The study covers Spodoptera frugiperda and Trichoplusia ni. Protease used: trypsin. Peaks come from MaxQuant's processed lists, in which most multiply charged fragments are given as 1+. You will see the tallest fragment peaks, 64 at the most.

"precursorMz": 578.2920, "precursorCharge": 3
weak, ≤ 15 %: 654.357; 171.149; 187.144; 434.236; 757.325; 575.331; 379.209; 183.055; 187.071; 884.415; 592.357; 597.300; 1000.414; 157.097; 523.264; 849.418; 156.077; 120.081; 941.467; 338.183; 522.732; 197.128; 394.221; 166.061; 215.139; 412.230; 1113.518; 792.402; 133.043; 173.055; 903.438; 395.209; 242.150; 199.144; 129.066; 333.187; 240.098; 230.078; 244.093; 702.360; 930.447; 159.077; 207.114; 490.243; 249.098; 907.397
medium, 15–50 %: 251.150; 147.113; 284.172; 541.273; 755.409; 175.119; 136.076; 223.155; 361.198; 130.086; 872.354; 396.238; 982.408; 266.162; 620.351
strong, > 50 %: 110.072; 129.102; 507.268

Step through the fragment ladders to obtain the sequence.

For precursor m/z 578.2920 and charge 3+: neutral mass 1731.854 Da.

y fragments, read from the C-terminus, starting with one water and one proton (19.018):
y1 147.113: +128.095 = K
y2 284.172: +137.059 = H
y3 412.230: +128.058 = Q
y4 541.273: +129.043 = E
y5 654.357: +113.084 = L/I
y6 755.409: +101.052 = T
y8 941.467: +186.058 = a gap that may be A + D, or E + G (this step gives no order)
y10 1113.518: +172.051 = a gap that may be D + G (this step gives no order)
The gap from the last y ion to the whole peptide (MH+) is 619.34, which corresponds to a gap, left open

b ladder from the N-terminus, baseline proton = 1.007:
b2 251.150: +250.143 = a gap that may be H + L/I (this step gives no order)
b3 379.209: +128.059 = Q
b4 507.268: +128.059 = Q
b5 620.351: +113.083 = L/I
b7 792.402: +172.051 = a gap that may be D + G (this step gives no order)
b8 849.418: +57.016 = G

Joining the ladders at b 849.418 and y 755.409: 129.04 = E

Partial sequence: [250.143 Da]QQL[172.051 Da]GETLEQHK. L = Leu or Ile.

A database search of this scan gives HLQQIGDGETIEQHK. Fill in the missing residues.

250.143: HL, 250.143 by calculation
172.051: GD, 172.048 by calculation
Its calculated mass is 1731.854 Da, and the precursor gives 1731.854.

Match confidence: 0.99
Peaks accounted for:
| m/z | ion |
|---|---|
| 147.113 | y1 |
| 284.172 | y2 |
| 412.230 | y3 |
| 541.273 | y4 |
| 654.357 | y5 |
| 755.409 | y6 |
| 941.467 | y8 |
| 1113.518 | y10 |
| 251.150 | b2 |
| 379.209 | b3 |
| 507.268 | b4 |
| 620.351 | b5 |
| 792.402 | b7 |
| 849.418 | b8 |
| 129.102 | y1-H2O |
| 130.086 | y1-NH3 |
| 266.162 | y2-H2O |
| 394.221 | y3-H2O |
| 523.264 | y4-H2O |
| 361.198 | b3-H2O |
| 490.243 | b4-NH3 |
| 223.155 | a2 |
| 592.357 | a5 |
| 159.077 | GE-CO internal |
| 173.055 | GD internal |
| 187.071 | GE internal |
| 187.144 | TI-CO internal |
| 197.128 | TI-H2O internal |
| 215.139 | TI internal |
| 230.078 | GDG internal |
| 242.150 | LQ internal |
| 110.072 | imm H |